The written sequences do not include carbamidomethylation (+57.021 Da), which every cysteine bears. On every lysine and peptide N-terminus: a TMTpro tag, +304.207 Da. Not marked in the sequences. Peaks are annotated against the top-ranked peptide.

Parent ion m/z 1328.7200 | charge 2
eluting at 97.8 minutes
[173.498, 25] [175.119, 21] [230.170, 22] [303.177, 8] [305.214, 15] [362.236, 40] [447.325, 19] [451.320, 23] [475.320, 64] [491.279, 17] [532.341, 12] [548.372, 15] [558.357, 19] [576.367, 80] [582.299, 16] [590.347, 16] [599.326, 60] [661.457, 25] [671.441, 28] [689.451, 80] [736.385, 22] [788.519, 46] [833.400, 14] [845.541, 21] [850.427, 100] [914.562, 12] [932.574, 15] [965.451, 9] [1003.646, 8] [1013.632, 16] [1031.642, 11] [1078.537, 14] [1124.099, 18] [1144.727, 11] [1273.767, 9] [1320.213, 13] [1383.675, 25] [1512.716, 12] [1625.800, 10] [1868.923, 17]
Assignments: [(175.119, "y1"), (303.177, "y2"), (599.326, "y5"), (736.385, "y6"), (850.427, "y7"), (965.451, "y8"), (1078.537, "y9"), (1383.675, "y12"), (1512.716, "y13"), (1625.800, "y14"), (1868.923, "y17"), (362.236, "b1"), (475.320, "b2"), (576.367, "b3"), (689.451, "b4"), (788.519, "b5"), (845.541, "b6"), (932.574, "b7"), (1031.642, "b8"), (1144.727, "b9"), (1273.767, "b10"), (582.299, "y5-NH3"), (833.400, "y7-NH3"), (558.357, "b3-H2O"), (671.441, "b4-H2O"), (914.562, "b7-H2O"), (1013.632, "b8-H2O"), (447.325, "a2"), (548.372, "a3"), (661.457, "a4"), (1003.646, "a8"), (1320.213, "parent-NH3 2+"), (305.214, "tag ion")]
Peptide matches:
1. GLTIVGSVLEGTFLDNHPQAQR - 0.99
Modified residues: only the fixed ones
Mass error: -1.9 ppm
Matched intensity: 87%
Cleavages seen: 17 of 21
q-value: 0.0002
Source protein: Solute carrier family 12 member 5 (Slc12a5, Q63633)
Species: Rattus norvegicus
Observed mass: 2655.425 Da

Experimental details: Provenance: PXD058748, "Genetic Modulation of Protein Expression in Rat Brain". Organism of origin: Rattus norvegicus. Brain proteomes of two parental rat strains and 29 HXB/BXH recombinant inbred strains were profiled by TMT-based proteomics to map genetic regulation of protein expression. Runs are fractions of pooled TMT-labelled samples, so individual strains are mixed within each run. Experimental condition: material: whole brain. Proteins were digested with trypsin. Tandem mass spectra were obtained on Orbitrap Fusion by means of HCD fragmentation.